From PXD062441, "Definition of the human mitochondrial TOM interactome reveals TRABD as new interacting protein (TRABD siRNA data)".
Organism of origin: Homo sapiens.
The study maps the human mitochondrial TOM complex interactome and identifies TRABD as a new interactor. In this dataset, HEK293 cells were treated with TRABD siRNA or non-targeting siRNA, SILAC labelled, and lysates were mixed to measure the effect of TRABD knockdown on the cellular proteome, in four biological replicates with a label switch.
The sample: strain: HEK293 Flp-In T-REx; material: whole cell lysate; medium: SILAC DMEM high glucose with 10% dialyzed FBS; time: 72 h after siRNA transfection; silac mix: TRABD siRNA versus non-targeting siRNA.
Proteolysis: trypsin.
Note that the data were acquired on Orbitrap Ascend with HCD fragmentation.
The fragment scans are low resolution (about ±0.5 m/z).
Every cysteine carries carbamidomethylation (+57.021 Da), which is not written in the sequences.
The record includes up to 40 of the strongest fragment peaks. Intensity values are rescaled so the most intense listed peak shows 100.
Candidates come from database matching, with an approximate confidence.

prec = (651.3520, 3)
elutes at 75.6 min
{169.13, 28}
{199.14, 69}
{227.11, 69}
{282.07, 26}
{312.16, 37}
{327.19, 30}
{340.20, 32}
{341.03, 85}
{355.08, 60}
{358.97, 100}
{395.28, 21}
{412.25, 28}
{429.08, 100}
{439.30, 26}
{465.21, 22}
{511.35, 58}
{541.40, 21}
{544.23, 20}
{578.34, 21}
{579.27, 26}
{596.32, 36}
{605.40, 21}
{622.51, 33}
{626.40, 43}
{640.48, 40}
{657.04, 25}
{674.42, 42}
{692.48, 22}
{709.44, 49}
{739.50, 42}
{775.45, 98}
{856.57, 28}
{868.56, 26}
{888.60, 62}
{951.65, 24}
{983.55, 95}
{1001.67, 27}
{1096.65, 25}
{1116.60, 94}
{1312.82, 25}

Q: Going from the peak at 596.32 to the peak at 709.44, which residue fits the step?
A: The peaks are 113.12 apart, matching leucine or isoleucine (L/I) with residue mass 113.08.

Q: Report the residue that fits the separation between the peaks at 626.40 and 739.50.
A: Here the gap is 113.10, a match for leucine or isoleucine (L/I) with its residue mass of 113.08.

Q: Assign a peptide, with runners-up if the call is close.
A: ENAPAIIFIDEIDAIATK(+8) (confident)

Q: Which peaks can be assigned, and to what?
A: 327.19 -> y3+, 511.35 -> y5+, 626.40 -> y6+, 739.50 -> y7+, 868.56 -> y8+, 983.55 -> y9+, 1096.65 -> y10+, 622.51 -> y11++, 412.25 -> b4+, 596.32 -> b6+, 709.44 -> b7+, 856.57 -> b8+, 227.11 -> b2-NH3+, 395.28 -> b4-NH3+, 465.21 -> b5-H2O+, 578.34 -> b6-H2O+, 579.27 -> b6-NH3+, 692.48 -> b7-NH3+, 951.65 -> b9-H2O+

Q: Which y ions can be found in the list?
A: y3, y5, y6, y7, y8, y9, y10 and y11.

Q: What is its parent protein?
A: 26S proteasome regulatory subunit 6B (PSMC4, P43686), residues 256 to 273.